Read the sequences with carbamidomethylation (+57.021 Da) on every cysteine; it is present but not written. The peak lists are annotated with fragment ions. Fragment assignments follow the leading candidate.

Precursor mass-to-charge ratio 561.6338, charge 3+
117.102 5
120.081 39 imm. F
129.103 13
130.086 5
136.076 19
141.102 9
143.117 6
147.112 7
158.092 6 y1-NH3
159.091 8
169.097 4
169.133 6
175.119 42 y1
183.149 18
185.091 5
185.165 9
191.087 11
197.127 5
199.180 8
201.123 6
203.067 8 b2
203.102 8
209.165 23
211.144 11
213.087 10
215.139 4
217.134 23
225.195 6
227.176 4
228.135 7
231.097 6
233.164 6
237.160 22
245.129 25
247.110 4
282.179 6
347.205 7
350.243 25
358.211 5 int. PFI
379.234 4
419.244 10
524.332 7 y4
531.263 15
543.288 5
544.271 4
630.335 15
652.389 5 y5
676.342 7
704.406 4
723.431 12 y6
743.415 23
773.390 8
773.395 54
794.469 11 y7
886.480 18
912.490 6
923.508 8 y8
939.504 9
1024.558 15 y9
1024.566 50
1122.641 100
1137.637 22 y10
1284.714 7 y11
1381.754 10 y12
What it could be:
1) SDVPFITEAAQHLVR, almost certain, 99%
Modified residues: none; Monoisotopic mass: 1681.8788 Da; Bond coverage: 11 of 14; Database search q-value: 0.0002; Protein's organism: Streptomyces rimosus; Precursor neutral mass: 1681.880 Da

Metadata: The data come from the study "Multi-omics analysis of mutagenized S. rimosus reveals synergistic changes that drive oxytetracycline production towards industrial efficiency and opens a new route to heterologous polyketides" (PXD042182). Material from Streptomyces rimosus subsp. rimosus was analysed. Recorded for this sample: material: cells. Digestion: trypsin. Measurements were performed with Q Exactive HF as the instrument. Charge deconvolution was applied to those fragments whose charge was readable.